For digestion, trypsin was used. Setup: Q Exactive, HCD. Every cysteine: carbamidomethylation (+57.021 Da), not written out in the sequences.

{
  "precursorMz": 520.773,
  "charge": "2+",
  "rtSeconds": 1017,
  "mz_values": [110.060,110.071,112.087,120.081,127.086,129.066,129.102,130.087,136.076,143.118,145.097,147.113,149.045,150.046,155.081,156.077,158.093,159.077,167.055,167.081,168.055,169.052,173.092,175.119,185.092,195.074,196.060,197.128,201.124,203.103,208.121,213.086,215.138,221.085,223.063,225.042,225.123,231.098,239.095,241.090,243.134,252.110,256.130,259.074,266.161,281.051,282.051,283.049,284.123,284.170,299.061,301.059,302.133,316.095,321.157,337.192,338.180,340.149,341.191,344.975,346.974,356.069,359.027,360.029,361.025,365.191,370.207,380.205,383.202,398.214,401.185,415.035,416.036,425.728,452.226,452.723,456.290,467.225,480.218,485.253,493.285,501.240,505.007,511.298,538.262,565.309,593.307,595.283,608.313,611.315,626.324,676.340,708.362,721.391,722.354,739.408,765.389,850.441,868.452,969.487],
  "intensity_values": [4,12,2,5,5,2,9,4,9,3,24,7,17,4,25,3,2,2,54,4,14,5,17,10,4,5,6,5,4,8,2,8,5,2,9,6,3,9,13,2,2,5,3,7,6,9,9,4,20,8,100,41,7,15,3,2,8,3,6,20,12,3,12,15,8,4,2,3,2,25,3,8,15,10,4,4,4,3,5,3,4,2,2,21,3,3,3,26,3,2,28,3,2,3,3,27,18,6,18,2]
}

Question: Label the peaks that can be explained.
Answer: imm H 110.071, y1-H2O 129.102, y1-NH3 130.087, a2 145.097, y1 147.113, b2-H2O 155.081, b2 173.092, int. GGH 252.110, y2-H2O 266.161, b3-H2O 284.123, y2 284.170, b3 302.133, y3 341.191, int. IGGH 365.191, y7²⁺ 370.207, y4-H2O 380.205, y4 398.214, y8-H2O²⁺ 425.728, y9²⁺ 485.253, y5 511.298, y6-H2O 608.313, y6 626.324, y7-H2O 721.391, y7 739.408, y8-H2O 850.441, y8 868.452

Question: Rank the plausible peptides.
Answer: ATELDIGGHK [99%]

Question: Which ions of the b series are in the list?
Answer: b2 and b3.

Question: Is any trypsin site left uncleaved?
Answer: It has none.

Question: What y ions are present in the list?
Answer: y1, y2, y3, y4, y5, y6, y7, y8 and y9.

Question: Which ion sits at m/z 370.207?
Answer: m/z 370.207 is assigned as y7²⁺, that is, the last 7 residues (LDIGGHK), charge 2+.